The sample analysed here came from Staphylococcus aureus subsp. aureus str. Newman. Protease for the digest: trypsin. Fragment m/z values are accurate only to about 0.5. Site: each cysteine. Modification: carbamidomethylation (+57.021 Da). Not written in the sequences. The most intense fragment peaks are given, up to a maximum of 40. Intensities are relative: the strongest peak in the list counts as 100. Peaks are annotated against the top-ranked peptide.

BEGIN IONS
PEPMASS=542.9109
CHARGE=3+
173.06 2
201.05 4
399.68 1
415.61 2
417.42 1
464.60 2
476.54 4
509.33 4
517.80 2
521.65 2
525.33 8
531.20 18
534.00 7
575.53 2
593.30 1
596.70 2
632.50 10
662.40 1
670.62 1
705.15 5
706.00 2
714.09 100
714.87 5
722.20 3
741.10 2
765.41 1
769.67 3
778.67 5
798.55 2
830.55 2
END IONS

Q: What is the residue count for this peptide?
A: 13 residues.

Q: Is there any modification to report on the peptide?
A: Nope.

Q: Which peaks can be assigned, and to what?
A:
- b2, 201.05
- y11+++, 476.54
- y8++, 517.80
- y10++, 632.50
- y11++, 714.09
- y12++, 778.67

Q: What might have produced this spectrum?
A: AEYNDQHSQFPYK
ID confidence: near certain, 99%
Not ruled out: none found

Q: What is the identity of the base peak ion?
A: It is y11++ at m/z 714.09: the last 11 residues (YNDQHSQFPYK), charge 2+.

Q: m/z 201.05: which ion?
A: The peak at m/z 201.05 is assigned to b2, which represents the first 2 residues (AE), charge 1+.

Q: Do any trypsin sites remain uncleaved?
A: No missed sites.